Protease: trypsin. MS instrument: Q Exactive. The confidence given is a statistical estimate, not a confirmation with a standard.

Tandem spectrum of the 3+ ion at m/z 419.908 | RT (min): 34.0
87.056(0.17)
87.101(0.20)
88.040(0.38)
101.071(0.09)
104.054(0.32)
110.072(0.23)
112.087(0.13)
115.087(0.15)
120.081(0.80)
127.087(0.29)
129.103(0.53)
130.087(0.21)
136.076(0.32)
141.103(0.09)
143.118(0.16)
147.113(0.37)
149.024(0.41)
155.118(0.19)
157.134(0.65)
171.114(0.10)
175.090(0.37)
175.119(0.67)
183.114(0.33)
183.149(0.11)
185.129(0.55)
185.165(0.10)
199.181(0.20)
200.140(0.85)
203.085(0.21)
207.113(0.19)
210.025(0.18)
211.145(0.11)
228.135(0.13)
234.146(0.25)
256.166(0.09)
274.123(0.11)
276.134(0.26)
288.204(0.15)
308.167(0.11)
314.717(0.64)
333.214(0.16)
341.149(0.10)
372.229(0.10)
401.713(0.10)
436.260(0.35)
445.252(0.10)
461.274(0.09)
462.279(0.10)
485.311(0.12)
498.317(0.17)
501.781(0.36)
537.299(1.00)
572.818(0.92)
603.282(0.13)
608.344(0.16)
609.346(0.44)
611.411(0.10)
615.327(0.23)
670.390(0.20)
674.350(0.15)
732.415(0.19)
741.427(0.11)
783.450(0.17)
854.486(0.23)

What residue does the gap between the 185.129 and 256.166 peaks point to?
For a gap of 71.037, the match is alanine (A), with residue mass 71.037.

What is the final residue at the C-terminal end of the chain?
Arginine, written R.

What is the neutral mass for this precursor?
1256.702 Da = 3 × (m/z − 1.00728).

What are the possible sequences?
{"IAAMAGDIALRR": "very strong, 99%"}

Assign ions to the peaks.
- 88.040: Imm-D
- 104.054: Imm-M
- 112.087: Imm-R-NH3
- 157.134: a2
- 175.119: y1
- 185.129: b2
- 256.166: b3
- 274.123: int AAM
- 314.717: y5 2+
- 372.229: y6 2+
- 436.260: y8 2+
- 498.317: y4-NH3
- 501.781: y9 2+
- 537.299: y10 2+
- 572.818: y11 2+
- 783.450: y7-NH3
- 854.486: y8-NH3

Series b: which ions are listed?
b2 and b3.

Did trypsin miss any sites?
Yes: after R11 (1 in all).

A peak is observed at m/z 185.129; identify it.
The annotation at m/z 185.129 is b2, which stands for the first 2 residues (IA), charge 1+.